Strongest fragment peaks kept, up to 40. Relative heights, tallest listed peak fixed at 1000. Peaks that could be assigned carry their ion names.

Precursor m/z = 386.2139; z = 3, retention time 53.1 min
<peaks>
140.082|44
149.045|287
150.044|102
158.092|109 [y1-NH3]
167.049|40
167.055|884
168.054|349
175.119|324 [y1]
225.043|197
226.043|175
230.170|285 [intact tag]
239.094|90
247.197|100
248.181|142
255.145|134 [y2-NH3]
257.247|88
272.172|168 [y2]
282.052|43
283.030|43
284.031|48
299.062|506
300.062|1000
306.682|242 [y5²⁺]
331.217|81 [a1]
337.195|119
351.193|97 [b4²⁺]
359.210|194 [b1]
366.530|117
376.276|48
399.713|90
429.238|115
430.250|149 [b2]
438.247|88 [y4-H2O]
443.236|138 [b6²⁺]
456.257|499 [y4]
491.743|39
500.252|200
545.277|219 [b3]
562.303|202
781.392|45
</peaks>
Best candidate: [+229.1629]-EADRPSPR
Estimated probability: 99%
Elemental formula: C45[13C]4H82N15[15N]O16; Error: -0.0 ppm; Intensity explained: 35%; Species: Homo sapiens

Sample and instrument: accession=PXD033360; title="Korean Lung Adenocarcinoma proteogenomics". The sample is from Homo sapiens. Recorded for this sample: material: lung tissue; clinical group: never-smoker lung adenocarcinoma without EGFR or ALK alteration; extract: tryptic peptides, high-pH reversed-phase fraction, global proteome; fraction: 2. Proteins were cut into peptides with trypsin. The mass spectrometer used was Q Exactive, with HCD as the fragmentation method.